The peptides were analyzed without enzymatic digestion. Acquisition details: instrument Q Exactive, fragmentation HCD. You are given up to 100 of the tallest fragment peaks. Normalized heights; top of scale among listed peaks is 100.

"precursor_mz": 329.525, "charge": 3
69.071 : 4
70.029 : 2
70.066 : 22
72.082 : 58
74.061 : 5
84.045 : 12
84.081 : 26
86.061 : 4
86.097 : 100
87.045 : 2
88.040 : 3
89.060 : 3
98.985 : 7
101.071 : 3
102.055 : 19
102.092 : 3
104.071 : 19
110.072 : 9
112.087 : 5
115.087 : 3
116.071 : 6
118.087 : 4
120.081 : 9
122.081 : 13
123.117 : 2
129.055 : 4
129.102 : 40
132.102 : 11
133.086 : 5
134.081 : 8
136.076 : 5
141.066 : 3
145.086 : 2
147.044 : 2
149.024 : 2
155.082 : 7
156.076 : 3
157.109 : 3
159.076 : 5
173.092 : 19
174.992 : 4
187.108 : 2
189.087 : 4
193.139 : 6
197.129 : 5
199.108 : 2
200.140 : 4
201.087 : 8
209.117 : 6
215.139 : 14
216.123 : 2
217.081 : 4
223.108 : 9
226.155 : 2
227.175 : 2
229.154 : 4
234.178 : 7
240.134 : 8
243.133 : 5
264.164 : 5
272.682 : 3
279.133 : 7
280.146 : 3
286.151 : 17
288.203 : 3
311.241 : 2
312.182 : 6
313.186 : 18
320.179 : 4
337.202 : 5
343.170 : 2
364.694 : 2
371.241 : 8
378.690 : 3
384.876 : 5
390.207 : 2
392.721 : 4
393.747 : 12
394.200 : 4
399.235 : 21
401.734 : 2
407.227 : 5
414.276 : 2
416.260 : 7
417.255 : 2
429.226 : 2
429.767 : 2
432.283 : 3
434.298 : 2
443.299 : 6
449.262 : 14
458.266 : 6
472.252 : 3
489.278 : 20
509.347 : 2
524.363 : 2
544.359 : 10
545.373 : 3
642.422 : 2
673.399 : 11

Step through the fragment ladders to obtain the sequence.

The neutral mass calculated from the precursor m/z 329.525 and charge 3+ is 985.553 Da.

y series, C-terminal end first, starting from the mass of water plus a proton (19.018):
y1 132.102: +113.084 = L/I
y2 288.203: +156.101 = R
y3 416.260: +128.057 = Q
y4 544.359: +128.099 = K
y5 673.399: +129.040 = E
Whole peptide (MH+) minus the last y ion: 313.16 = unidentified residues

Putting the steps together: [gap 313.16]EKQRL. This is not a full sequence. L is written for L/I.

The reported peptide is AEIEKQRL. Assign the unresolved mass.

313.16: AEI, 313.164 by calculation
Total: 985.556 Da calculated, 985.553 Da from the precursor.

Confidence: very high
Annotated peaks: 132.102 [y1], 288.203 [y2], 416.260 [y3], 544.359 [y4], 272.682 [y4++], 673.399 [y5], 337.202 [y5++], 393.747 [y6++], 458.266 [y7++], 201.087 [b2], 399.235 [y3-NH3], 264.164 [y4-NH3++], 449.262 [y7-H2O++], 173.092 [a2], 84.045 [immonium E-H2O], 84.081 [immonium K-NH3], 86.097 [immonium L/I], 101.071 [immonium Q], 102.055 [immonium E], 112.087 [immonium R-NH3]